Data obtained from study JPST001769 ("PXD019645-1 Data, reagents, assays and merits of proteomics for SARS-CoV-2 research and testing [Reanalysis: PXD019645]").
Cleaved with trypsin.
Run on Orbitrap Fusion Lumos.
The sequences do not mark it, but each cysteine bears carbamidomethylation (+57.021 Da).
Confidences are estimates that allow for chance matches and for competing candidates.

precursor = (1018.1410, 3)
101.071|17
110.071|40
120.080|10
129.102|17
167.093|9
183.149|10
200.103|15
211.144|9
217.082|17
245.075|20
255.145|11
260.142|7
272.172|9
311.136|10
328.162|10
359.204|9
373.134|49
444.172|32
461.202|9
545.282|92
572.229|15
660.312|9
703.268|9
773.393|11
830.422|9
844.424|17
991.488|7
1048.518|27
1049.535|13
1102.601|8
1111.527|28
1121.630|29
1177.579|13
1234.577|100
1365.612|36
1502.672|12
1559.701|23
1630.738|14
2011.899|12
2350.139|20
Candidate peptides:
1) DEQAQMKPIFSFAGHMGEGFALDWSPR (confidence 99%)
Modifications: none | Precursor mass error: +0.1 ppm | Intensity explained: 87% | Observed mass: 3051.401 Da
Identified fragments: y2 (272.17), y3 (359.20), y4 (545.28), y5 (660.31), y6 (773.39), y7 (844.42), y8 (991.49), y9 (1048.52), y10 (1177.58), y11 (1234.58), y12 (1365.61), y13 (1502.67), y14 (1559.70), y15 (1630.74), y18 (2011.90), y20++ (1111.53), y21 (2350.14), b2 (245.08), b3 (373.13), b4 (444.17), b5 (572.23), b6 (703.27), y2-NH3 (255.15), a2 (217.08), internal PI-CO (183.15), internal QA (200.10), internal PI (211.14), internal MK (260.14), internal QAQ (328.16), imm(Q) (101.07), imm(H) (110.07), imm(F) (120.08)